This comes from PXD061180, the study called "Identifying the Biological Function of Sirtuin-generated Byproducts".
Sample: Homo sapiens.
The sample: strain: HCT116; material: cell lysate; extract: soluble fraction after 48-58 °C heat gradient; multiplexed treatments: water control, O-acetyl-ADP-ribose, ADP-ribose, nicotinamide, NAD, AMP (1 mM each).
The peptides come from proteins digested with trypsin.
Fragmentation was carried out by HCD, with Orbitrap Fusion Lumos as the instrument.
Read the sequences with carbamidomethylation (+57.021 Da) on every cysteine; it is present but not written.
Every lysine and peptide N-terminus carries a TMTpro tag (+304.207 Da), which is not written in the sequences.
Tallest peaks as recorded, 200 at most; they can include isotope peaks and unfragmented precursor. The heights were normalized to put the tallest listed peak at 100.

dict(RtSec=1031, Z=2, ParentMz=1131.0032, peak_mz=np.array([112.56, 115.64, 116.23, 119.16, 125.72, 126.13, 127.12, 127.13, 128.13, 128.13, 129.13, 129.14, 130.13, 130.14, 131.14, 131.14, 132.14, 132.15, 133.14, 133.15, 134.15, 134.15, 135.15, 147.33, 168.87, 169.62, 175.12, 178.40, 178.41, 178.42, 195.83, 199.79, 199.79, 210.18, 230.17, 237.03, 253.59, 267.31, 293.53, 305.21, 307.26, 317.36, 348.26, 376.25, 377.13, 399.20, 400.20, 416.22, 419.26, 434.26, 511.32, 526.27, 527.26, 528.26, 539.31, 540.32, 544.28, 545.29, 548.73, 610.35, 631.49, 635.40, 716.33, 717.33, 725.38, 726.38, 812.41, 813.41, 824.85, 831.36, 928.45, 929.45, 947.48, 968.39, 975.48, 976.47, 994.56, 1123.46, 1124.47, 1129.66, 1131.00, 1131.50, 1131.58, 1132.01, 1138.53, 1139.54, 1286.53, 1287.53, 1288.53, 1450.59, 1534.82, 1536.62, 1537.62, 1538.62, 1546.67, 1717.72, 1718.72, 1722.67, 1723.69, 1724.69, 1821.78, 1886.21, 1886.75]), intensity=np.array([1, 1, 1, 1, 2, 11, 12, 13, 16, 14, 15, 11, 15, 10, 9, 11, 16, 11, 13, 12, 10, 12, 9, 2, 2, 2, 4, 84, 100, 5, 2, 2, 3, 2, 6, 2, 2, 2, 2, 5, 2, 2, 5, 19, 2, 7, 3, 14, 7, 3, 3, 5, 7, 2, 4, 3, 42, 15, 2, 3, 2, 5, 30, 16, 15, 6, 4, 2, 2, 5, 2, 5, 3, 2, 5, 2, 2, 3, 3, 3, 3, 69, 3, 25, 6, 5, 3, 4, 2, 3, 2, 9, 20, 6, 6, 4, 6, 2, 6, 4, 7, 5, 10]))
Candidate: AYADSYYYEDGDQPGSR
P(correct): 99%
PTMs: only the fixed ones
Intensity explained: 53%
Bonds covered: 12 of 16
Species: Homo sapiens
Precursor neutral mass: 2259.992 Da
Order taken from the database: Y8-E9, G11-D12, P14-S16
Peak identities: 126.13 = reporter ion; 127.12 = reporter ion; 127.13 = reporter ion; 128.13 = reporter ion; 128.13 = reporter ion; 129.13 = reporter ion; 129.14 = reporter ion; 130.13 = reporter ion; 130.14 = reporter ion; 131.14 = reporter ion; 131.14 = reporter ion; 132.14 = reporter ion; 132.15 = reporter ion; 133.14 = reporter ion; 133.15 = reporter ion; 134.15 = reporter ion; 134.15 = reporter ion; 135.15 = reporter ion; 175.12 = y1; 305.21 = whole tag; 348.26 = a1; 376.25 = b1; 399.20 = y4-17; 400.20 = y4-17 13C; 416.22 = y4; 511.32 = a2; 526.27 = y5-18; 527.26 = y5-17; 528.26 = y5-17 13C; 539.31 = b2; 544.28 = y5; 545.29 = y5 13C; 610.35 = b3; 716.33 = y7; 717.33 = y7 13C; 725.38 = b4; 726.38 = b4 13C; 812.41 = b5; 813.41 = b5 13C; 831.36 = y8; 947.48 = a6; 975.48 = b6; 976.47 = b6 13C; 1123.46 = y10; 1124.47 = y10 13C; 1131.00 = precursor(2+); 1138.53 = b7; 1139.54 = b7 13C; 1286.53 = y11; 1287.53 = y11 13C; 1288.53 = y11 13C2; 1536.62 = y13; 1717.72 = b12; 1718.72 = b12 13C